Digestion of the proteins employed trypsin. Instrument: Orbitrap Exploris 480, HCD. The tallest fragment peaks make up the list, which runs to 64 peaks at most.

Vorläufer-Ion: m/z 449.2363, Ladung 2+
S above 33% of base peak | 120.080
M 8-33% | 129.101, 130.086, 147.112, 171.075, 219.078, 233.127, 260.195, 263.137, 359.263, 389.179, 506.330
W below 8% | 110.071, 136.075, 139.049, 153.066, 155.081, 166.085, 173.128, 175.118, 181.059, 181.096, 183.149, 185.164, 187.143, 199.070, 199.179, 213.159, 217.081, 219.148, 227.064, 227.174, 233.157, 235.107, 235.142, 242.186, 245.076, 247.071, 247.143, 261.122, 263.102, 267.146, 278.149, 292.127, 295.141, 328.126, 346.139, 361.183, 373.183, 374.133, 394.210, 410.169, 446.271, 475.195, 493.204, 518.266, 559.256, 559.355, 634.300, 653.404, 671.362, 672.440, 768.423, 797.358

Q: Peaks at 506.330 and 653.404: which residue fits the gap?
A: Taking the difference yields 147.074, in agreement with phenylalanine (F), residue mass 147.068.

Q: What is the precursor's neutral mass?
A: Mass (neutral) 896.458 Da, computed as (m/z − 1.00728) × 2.

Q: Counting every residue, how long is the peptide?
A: It has 7 residues.

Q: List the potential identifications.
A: EDFFVLK
Est. probability: 99%

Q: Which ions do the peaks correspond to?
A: [(120.080, "imm F"), (129.101, "y1-H2O"), (130.086, "y1-NH3"), (147.112, "y1"), (185.164, "internal VL-CO"), (213.159, "internal VL"), (217.081, "a2"), (219.148, "internal FV-CO"), (227.064, "b2-H2O"), (235.107, "internal DF-CO"), (242.186, "y2-H2O"), (245.076, "b2"), (247.143, "internal FV"), (260.195, "y2"), (263.102, "internal DF"), (267.146, "internal FF-CO"), (295.141, "internal FF"), (359.263, "y3"), (374.133, "b3-H2O"), (394.210, "internal FFV"), (410.169, "internal DFF"), (506.330, "y4"), (653.404, "y5"), (768.423, "y6")]